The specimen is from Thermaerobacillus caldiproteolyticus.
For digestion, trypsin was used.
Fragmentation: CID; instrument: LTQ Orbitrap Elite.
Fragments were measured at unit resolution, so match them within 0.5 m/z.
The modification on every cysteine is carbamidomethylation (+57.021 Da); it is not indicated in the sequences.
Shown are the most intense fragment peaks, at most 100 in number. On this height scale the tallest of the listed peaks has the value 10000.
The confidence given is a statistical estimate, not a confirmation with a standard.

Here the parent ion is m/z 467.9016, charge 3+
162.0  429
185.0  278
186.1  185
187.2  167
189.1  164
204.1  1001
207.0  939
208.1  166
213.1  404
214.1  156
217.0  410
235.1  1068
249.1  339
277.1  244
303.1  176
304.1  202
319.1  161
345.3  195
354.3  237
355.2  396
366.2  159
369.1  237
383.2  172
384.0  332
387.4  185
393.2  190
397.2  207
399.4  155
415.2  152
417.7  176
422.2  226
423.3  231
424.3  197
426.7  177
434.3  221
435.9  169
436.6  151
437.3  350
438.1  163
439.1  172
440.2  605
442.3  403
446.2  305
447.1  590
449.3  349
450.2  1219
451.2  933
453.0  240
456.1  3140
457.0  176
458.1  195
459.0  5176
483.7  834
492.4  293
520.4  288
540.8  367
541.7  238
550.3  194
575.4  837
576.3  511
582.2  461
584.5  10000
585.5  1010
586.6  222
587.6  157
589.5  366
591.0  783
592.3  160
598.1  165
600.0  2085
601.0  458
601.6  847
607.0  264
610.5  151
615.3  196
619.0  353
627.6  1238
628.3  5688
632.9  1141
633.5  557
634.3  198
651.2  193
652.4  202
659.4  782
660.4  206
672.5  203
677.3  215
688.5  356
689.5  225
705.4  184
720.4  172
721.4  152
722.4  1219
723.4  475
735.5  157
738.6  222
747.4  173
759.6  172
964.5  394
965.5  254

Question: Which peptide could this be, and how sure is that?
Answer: FSSDIYLEKDGK
Estimated confidence: 99%

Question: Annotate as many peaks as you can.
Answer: y2+ +GK (204.1), y4+ +KD (447.1), y8++ (483.7), y9++ +D (540.8), y10++ +S (584.5), y11++ +S (627.6), b2+ +FS (235.1), b4+ +SD (437.3), b10++ (600.0), y10-H2O++ (575.4), b2-H2O+ (217.0), b3-H2O+ (304.1), a2+ (207.0)

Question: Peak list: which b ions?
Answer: b2, b4 and b10.

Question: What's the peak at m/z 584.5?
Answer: The ion y10++ accounts for m/z 584.5: the last 10 residues (SDIYLEKDGK), charge 2+.

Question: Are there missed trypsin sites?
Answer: The count is 1, after K9.

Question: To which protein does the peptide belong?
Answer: Catabolite repression HPr-like protein (HNR31_002522, A0A7V9Z7Y8), residues 29 to 40.